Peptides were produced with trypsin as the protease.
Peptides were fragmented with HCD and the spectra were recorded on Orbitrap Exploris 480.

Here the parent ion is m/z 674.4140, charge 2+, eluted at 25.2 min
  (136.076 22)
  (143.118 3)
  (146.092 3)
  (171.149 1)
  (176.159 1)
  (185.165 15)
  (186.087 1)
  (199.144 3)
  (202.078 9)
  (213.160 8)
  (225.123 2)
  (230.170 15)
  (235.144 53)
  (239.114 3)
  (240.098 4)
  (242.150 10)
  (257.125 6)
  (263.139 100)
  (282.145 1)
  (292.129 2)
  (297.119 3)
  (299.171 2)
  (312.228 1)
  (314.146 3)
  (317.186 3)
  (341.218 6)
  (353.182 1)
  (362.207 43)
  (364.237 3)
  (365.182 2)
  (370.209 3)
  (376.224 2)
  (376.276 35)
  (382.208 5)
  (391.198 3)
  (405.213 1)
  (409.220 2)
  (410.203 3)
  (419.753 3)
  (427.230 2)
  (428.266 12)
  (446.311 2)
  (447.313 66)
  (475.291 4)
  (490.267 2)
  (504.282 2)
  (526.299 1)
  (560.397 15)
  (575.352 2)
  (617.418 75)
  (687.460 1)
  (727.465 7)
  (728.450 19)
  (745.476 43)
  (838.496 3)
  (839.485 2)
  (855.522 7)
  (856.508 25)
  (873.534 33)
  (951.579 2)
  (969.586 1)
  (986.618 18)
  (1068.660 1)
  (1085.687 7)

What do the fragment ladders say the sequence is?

Charge 2+ and m/z 674.4140 put the neutral mass of the precursor at 1346.813 Da.

Reading the y ions from the C-terminus, with water plus a proton (19.018) as the start:
y1 376.276: +357.258 = K(+229.16)
y2 447.313: +71.037 = A
y3 560.397: +113.084 = L/I
y4 617.418: +57.021 = G
y5 745.476: +128.058 = Q
y6 873.534: +128.058 = Q
y7 986.618: +113.084 = L/I
y8 1085.687: +99.069 = V
From the final y ion to the full peptide (MH+): 262.13 = perhaps V + Y (order unknown)

b ions read from the N-terminal end; the starting point is a proton (1.007):
b2 263.139: +262.132 = perhaps V + Y (order unknown)
b3 362.207: +99.068 = V
b4 475.291: +113.084 = L/I

These singly charged ions give only part of the sequence: <262.132>VLQQGLAK[+229.1629]. I and L are not distinguished.

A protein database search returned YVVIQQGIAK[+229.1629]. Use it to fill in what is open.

The gap of 262.132 is YV, calculated 262.132.
Its calculated mass is 1346.812 Da, and the precursor gives 1346.813.

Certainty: confident, 99%
Fragment assignments:
136.076 → imm(Y)
171.149 → internal VV-CO
185.165 → internal VI-CO
186.087 → internal QG
199.144 → internal VV
213.160 → internal VI
230.170 → tag ion
235.144 → a2
242.150 → internal IQ
257.125 → internal QQ
263.139 → b2
299.171 → internal QGI
312.228 → internal VVI
314.146 → internal QQG
341.218 → internal VIQ
362.207 → b3
370.209 → internal IQQ
376.276 → y1
427.230 → internal IQQG
447.313 → y2
475.291 → b4
560.397 → y3
617.418 → y4
728.450 → y5-NH3
745.476 → y5
856.508 → y6-NH3
873.534 → y6
969.586 → y7-NH3
986.618 → y7
1068.660 → y8-NH3
1085.687 → y8